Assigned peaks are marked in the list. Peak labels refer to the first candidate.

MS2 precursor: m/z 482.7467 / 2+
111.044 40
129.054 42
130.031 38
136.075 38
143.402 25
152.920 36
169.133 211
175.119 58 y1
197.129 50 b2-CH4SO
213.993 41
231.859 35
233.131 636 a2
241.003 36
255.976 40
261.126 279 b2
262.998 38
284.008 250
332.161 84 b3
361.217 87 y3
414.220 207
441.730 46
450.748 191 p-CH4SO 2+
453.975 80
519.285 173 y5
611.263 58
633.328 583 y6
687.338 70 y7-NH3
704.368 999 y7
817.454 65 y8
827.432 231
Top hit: M[+15.9949]LANSASVR
Estimated probability: 99%
Also possible: -
Mods: oxidation on M1
Precursor error: -2.0 ppm
Intensity explained: 69%
Source protein: Dihydropyrimidinase-related protein 5 (DPYSL5, Q9BPU6)
Residues: 1-9
Measured neutral mass: 963.479 Da
Residues the ladder does not order: S5-A6, S7-V8

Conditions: This sample is of Homo sapiens origin. The proteins underwent trypsin digestion. Spectra were acquired by HCD fragmentation.